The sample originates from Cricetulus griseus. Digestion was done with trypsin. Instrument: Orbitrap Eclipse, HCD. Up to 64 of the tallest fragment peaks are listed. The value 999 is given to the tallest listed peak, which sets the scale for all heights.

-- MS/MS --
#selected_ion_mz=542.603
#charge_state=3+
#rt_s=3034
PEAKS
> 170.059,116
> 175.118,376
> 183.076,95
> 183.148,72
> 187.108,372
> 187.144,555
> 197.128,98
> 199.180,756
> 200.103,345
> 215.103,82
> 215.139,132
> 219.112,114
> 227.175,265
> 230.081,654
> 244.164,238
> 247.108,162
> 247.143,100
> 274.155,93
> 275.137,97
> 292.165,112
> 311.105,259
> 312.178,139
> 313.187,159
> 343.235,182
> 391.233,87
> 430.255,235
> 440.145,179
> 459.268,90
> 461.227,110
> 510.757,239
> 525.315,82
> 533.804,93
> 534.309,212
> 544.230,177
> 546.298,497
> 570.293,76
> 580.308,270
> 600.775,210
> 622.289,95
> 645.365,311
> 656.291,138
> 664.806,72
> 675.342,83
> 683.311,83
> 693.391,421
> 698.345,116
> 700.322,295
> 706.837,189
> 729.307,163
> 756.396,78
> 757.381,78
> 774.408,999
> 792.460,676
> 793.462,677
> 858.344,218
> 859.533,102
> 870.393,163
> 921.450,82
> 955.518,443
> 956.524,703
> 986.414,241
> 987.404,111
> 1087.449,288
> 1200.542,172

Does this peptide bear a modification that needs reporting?
Yes. Modification(s): carbamidomethylation on C9.

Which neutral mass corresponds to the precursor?
Take the m/z, subtract 1.00728, multiply what remains by 3, and you get 1624.787 Da.

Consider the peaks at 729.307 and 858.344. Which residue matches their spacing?
Gap 129.037: glutamate (E), residue mass 129.043.

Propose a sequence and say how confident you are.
{"LLAQLTQEC(cam)QEHR": "confident, 99%"}

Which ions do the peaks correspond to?
175.118 y1, 199.180 a2, 227.175 b2, 312.178 y2, 313.187 internal LAQ, 544.230 y8++, 600.775 y9++, 656.291 y10-NH3++, 664.806 y10++, 700.322 y11++, 729.307 y5, 858.344 y6, 986.414 y7, 1087.449 y8, 1200.542 y9